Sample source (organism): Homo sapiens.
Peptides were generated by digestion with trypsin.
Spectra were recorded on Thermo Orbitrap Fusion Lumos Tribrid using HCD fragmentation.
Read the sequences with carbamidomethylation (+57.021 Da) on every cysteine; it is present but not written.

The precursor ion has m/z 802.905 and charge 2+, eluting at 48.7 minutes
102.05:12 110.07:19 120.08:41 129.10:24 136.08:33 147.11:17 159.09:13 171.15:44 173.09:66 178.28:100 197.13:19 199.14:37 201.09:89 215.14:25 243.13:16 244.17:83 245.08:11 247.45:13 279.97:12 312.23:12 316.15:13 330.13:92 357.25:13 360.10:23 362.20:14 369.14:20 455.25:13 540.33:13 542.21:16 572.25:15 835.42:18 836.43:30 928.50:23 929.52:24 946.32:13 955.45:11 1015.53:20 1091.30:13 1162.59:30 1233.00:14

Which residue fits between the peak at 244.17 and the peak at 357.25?
The spacing of 113.08 matches leucine or isoleucine (L/I), whose residue mass is 113.08.

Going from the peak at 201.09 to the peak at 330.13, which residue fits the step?
The distance between the peaks is 129.04, which fits the residue mass of glutamate (E), 129.04.

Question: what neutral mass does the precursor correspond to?
The value is 1603.795 Da, the product of (m/z − 1.00728) and 2.

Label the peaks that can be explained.
147.11 = y(1) +K | 244.17 = y(2) +P | 357.25 = y(3) +L | 928.50 = y(8) | 1015.53 = y(9) +S | 1162.59 = y(10) +F | 201.09 = b(2) +AE | 330.13 = b(3) +E | 129.10 = y(1)-H2O | 173.09 = a(2) | 215.14 = int. EI-CO | 243.13 = int. EI | 245.08 = int. DE | 360.10 = int. DED | 102.05 = immonium E | 120.08 = immonium F

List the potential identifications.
{"AEEIFSLDEDVLPK": "secure"}

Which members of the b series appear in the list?
b2 and b3.